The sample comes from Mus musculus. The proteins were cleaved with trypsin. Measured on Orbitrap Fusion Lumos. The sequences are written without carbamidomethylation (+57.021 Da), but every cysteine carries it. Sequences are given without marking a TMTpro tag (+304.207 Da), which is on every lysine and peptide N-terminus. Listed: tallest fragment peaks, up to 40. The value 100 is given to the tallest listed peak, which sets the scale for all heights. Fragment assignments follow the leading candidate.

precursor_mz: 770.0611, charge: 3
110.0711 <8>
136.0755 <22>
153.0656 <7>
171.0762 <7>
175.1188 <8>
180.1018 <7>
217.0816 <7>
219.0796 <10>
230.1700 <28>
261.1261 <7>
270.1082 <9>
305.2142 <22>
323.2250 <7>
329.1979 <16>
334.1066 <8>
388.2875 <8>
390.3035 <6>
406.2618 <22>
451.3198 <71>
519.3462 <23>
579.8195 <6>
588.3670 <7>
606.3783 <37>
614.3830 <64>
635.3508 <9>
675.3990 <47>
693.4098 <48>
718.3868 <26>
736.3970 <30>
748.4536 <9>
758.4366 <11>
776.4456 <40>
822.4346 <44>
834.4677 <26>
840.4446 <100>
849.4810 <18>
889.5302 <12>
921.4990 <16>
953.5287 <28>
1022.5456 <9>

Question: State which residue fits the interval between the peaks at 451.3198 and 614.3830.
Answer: Delta = 163.0632; match: tyrosine (Y) (residue mass 163.0633).

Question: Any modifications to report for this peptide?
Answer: Yes. Mods: oxidation on M5 and oxidation on M7.

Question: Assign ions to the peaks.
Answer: 451.3198 = y1, 614.3830 = y2, 834.4677 = y4, 921.4990 = y5, 1022.5456 = y6, 406.2618 = b1, 519.3462 = b2, 606.3783 = b3, 693.4098 = b4, 840.4446 = b5, 953.5287 = b6, 588.3670 = b3-18, 675.3990 = b4-18, 776.4456 = b5-64, 822.4346 = b5-18, 889.5302 = b6-64, 217.0816 = internal DT, 219.0796 = internal M(+15.99)A, 261.1261 = internal M(+15.99)I, 334.1066 = internal M(+15.99)AD, 136.0755 = Y immonium, 305.2142 = cleaved tag

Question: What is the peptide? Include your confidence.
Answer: TLSSM(+15.99)IM(+15.99)ADTSGYYK (99%)

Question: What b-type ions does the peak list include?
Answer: b1, b2, b3, b4, b5 and b6.

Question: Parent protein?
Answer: Annexin A8 (Anxa8, O35640), residues 302 to 316.